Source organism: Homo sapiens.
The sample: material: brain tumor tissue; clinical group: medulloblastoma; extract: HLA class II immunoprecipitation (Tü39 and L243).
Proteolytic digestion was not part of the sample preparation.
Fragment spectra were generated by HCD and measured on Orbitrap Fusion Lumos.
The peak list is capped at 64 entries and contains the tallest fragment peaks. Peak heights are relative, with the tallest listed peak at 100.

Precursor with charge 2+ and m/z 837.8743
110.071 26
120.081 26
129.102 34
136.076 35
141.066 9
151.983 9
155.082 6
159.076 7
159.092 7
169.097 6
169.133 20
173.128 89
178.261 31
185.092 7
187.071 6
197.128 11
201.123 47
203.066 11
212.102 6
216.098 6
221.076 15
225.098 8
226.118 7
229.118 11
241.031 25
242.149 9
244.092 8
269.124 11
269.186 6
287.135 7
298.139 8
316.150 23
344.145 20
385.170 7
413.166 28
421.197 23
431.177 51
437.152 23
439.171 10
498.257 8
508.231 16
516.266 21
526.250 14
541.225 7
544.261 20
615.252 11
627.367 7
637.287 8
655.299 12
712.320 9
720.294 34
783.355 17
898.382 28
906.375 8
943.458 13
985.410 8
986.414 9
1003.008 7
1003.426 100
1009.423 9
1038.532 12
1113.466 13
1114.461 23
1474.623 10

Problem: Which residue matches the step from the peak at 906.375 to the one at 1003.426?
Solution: Between the peaks lies a gap of 97.051, matching proline (P), for which the residue mass is 97.053.

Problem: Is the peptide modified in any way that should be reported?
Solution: Negative.

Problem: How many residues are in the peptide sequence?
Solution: Length: 15 residues.

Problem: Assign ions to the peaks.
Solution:
mz,ion
221.076,y2
720.294,y7
906.375,y8
1003.426,y9
1474.623,y13
201.123,b2
316.150,b3
431.177,b4
544.261,b5
203.066,y2-H2O
985.410,y9-H2O
1113.466,y10-H2O
1114.461,y10-NH3
298.139,b3-H2O
413.166,b4-H2O
526.250,b5-H2O
655.299,b6-NH3
173.128,a2
516.266,a5
159.076,AD-CO internal
187.071,AD internal
225.098,HS internal
226.118,QP internal
229.118,LD internal
242.149,LQ internal
244.092,GAD internal
344.145,LDD internal
421.197,PWH internal
508.231,PWHS internal
712.320,PWHSFG internal
110.071,immonium H
120.081,immonium F
159.092,immonium W
986.414,y9-H2O+i

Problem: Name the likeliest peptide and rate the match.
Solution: SLDDLQPWHSFGADS (prob. 99%)

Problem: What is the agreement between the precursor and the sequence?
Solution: Error +1.1 ppm vs. calculated m/z 837.8734.

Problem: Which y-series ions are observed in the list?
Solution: y2, y7, y8, y9 and y13.

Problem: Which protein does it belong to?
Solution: Amyloid-beta precursor protein (APP, P05067), residues 614 to 628.